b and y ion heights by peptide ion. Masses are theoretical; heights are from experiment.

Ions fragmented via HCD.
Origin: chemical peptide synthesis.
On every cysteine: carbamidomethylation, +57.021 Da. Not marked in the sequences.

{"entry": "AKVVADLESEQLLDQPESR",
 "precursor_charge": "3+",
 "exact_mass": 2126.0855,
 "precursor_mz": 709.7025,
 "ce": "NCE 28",
 "msms": [[175.119, 4, "y1"], [200.139, 9, "b2"], [244.627, 5, "y4++"], [262.151, 15, "y2"], [299.208, 4, "b3"], [391.194, 2, "y3"], [398.276, 10, "b4"], [422.712, 4, "y7++"], [457.253, 1, "b9++"], [469.313, 7, "b5"], [479.254, 1, "y8++"], [488.246, 73, "y4"], [521.774, 5, "b10++"], [543.283, 3, "y9++"], [584.340, 11, "b6"], [585.804, 12, "b11++"], [616.305, 51, "y5"], [642.346, 8, "b12++"], [697.424, 10, "b7"], [731.332, 100, "y6"], [826.467, 16, "b8"], [844.416, 78, "y7"], [913.499, 8, "b9"], [957.500, 29, "y8"], [1042.542, 14, "b10"], [1085.559, 9, "y9"], [1170.600, 31, "b11"], [1283.684, 18, "b12"], [1301.633, 2, "y11"], [1511.795, 2, "b14"]]}

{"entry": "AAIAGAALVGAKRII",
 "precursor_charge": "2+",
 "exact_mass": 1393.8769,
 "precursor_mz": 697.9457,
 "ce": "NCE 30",
 "msms": [[256.166, 65, "b3"], [327.203, 19, "b4"], [384.224, 23, "b5"], [401.287, 18, "y3"], [455.261, 26, "b6"], [470.819, 14, "y9++"], [506.337, 7, "y10++"], [526.298, 40, "b7"], [529.382, 14, "y4"], [534.848, 36, "y11++"], [570.367, 58, "y12++"], [575.856, 19, "b13++"], [600.419, 14, "y5"], [626.909, 35, "y13++"], [632.398, 16, "b14++"], [639.382, 23, "b8"], [657.441, 100, "y6"], [662.427, 9, "y14++"], [738.451, 11, "b9"], [756.509, 87, "y7"], [869.593, 55, "y8"], [940.630, 60, "y9"], [1011.667, 25, "y10"], [1068.689, 64, "y11"], [1139.726, 49, "y12"]]}

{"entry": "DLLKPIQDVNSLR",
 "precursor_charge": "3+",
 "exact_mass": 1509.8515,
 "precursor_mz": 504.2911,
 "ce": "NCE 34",
 "msms": [[175.119, 17, "y1"], [229.118, 42, "b2"], [288.203, 7, "y2"], [342.202, 8, "b3"], [375.235, 19, "y3"], [470.297, 3, "b4"], [489.278, 100, "y4"], [521.288, 27, "y9++"], [567.350, 5, "b5"], [585.336, 19, "y10++"], [588.346, 39, "y5"], [641.878, 3, "y11++"], [680.434, 12, "b6"], [703.373, 75, "y6"], [808.493, 2, "b7"], [831.432, 36, "y7"], [923.520, 17, "b8"], [944.516, 10, "y8"], [1041.569, 54, "y9"]]}

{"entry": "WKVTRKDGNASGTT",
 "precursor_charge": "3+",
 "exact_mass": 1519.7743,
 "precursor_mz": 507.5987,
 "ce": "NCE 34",
 "msms": [[120.066, 100, "y1"], [221.113, 16, "y2"], [315.182, 15, "b2"], [414.250, 12, "b3"], [457.764, 2, "b7++"], [486.275, 3, "b8++"], [543.296, 5, "b9++"], [578.815, 8, "b10++"], [603.807, 5, "y12++"], [622.331, 13, "b11++"], [650.841, 29, "b12++"], [667.855, 4, "y13++"], [671.399, 2, "b5"], [701.365, 14, "b13++"], [914.521, 1, "b7"], [1085.585, 1, "b9"]]}

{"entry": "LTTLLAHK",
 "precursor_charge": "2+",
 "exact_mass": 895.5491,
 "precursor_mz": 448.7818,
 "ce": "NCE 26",
 "msms": [[147.113, 6, "y1"], [215.139, 40, "b2"], [284.172, 14, "y2"], [316.187, 3, "b3"], [341.716, 16, "y6++"], [355.209, 14, "y3"], [392.240, 18, "y7++"], [429.271, 3, "b4"], [468.293, 26, "y4"], [581.377, 22, "y5"], [682.425, 100, "y6"], [750.451, 2, "b7"], [783.472, 41, "y7"]]}

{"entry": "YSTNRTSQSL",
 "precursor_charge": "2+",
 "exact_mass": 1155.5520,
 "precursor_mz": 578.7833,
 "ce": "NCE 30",
 "msms": [[132.102, 31, "y1"], [219.134, 100, "y2"], [251.103, 45, "b2"], [453.736, 8, "y8++"], [469.720, 14, "b8++"], [513.236, 19, "b9++"], [622.294, 22, "b5"], [723.342, 17, "b6"], [805.416, 31, "y7"], [810.374, 25, "b7"], [906.464, 94, "y8"], [938.433, 84, "b8"], [993.496, 60, "y9"], [1025.465, 17, "b9"]]}

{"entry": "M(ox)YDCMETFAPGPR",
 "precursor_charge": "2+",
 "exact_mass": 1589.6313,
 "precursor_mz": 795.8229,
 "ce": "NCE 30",
 "msms": [[175.119, 3, "y1"], [311.106, 36, "b2"], [329.193, 4, "y3"], [426.133, 30, "b3"], [426.246, 100, "y4"], [497.283, 50, "y5"], [586.164, 12, "b4"], [644.352, 31, "y6"], [745.399, 60, "y7"], [874.442, 67, "y8"], [1005.482, 54, "y9"], [1165.513, 53, "y10"], [1280.540, 76, "y11"], [1443.603, 10, "y12"]]}

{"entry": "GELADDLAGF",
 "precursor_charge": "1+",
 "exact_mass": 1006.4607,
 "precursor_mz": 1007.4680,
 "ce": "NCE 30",
 "msms": [[166.086, 10, "y1"], [187.071, 25, "b2"], [223.108, 9, "y2"], [294.145, 12, "y3"], [300.155, 100, "b3"], [371.193, 36, "b4"], [486.219, 40, "b5"], [601.246, 47, "b6"], [714.330, 21, "b7"]]}

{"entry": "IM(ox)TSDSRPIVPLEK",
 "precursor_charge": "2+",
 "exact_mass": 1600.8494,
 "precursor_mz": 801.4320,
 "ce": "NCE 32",
 "msms": [[147.113, 25, "y1"], [261.127, 15, "b2"], [276.155, 41, "y2"], [362.174, 5, "b3"], [389.239, 8, "y3"], [452.713, 3, "b8++"], [486.292, 100, "y4"], [509.255, 6, "b9++"], [519.819, 6, "y9++"], [558.790, 11, "b10++"], [585.361, 7, "y5"], [607.316, 4, "b11++"], [671.372, 5, "y12++"], [744.890, 11, "y13++"], [795.497, 5, "y7"], [807.367, 4, "b7"], [1017.503, 8, "b9"], [1038.631, 18, "y9"], [1116.572, 49, "b10"], [1153.658, 6, "y10"], [1213.625, 4, "b11"], [1240.690, 8, "y11"], [1326.709, 9, "b12"], [1341.737, 29, "y12"], [1455.751, 7, "b13"]]}

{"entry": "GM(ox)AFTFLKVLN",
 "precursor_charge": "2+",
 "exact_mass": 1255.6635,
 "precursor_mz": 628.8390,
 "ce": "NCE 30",
 "msms": [[133.061, 49, "y1"], [205.064, 100, "b2"], [246.145, 26, "y2"], [276.101, 89, "b3"], [345.213, 5, "y3"], [423.170, 9, "b4"], [473.308, 33, "y4"], [524.217, 6, "b5"], [586.392, 26, "y5"], [671.286, 6, "b6"], [733.461, 29, "y6"], [784.370, 12, "b7"], [834.508, 49, "y7"], [912.465, 9, "b8"], [981.577, 21, "y8"], [1011.533, 33, "b9"], [1052.614, 26, "y9"], [1124.617, 8, "b10"]]}

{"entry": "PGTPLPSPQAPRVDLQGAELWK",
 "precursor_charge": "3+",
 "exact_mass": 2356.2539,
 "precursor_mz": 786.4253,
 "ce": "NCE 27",
 "msms": [[147.113, 6, "y1"], [155.081, 19, "b2"], [256.129, 36, "b3"], [333.192, 10, "y2"], [353.182, 1, "b4"], [446.276, 4, "y3"], [466.266, 11, "b5"], [706.388, 1, "y12++"], [854.462, 13, "y15++"], [897.979, 4, "y16++"], [944.520, 4, "y8"], [946.499, 100, "b10"], [956.500, 3, "b19++"], [1003.047, 10, "y18++"], [1013.042, 3, "b20++"], [1051.573, 41, "y19++"], [1102.097, 1, "y20++"], [1130.608, 4, "y21++"], [1158.615, 1, "y10"]]}

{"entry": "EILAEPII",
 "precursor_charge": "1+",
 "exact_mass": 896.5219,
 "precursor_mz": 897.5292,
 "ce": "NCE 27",
 "msms": [[243.134, 13, "b2"], [245.186, 11, "y2"], [342.239, 100, "y3"], [356.218, 12, "b3"], [427.255, 15, "b4"], [471.281, 11, "y4"], [556.298, 30, "b5"], [766.435, 14, "b7"]]}

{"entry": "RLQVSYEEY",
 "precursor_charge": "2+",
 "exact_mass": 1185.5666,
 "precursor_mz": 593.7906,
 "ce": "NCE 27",
 "msms": [[182.081, 75, "y1"], [270.192, 2, "b2"], [292.679, 3, "b5++"], [311.124, 8, "y2"], [398.251, 9, "b3"], [438.732, 3, "b7++"], [440.166, 2, "y3"], [497.319, 23, "b4"], [503.254, 2, "b8++"], [584.352, 28, "b5"], [747.415, 47, "b6"], [876.457, 100, "b7"], [1005.500, 97, "b8"]]}

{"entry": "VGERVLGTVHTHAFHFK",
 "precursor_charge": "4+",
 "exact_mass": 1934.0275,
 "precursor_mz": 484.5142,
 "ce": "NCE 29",
 "msms": [[147.113, 10, "y1"], [157.097, 2, "b2"], [294.181, 6, "y2"], [393.706, 1, "y6++"], [431.240, 2, "y3"], [442.241, 2, "b4"], [444.230, 3, "y7++"], [512.759, 4, "y8++"], [524.799, 1, "b10++"], [541.309, 4, "b5"], [550.639, 2, "y14+++"], [562.293, 4, "y9++"], [575.322, 1, "b11++"], [578.309, 3, "y4"], [593.653, 11, "y15+++"], [612.660, 100, "y16+++"], [641.328, 14, "y11++"], [649.346, 4, "y5"], [679.370, 2, "b13++"], [697.870, 3, "y12++"], [752.905, 1, "b14++"], [786.405, 4, "y6"], [812.462, 5, "b8"], [887.452, 4, "y7"]]}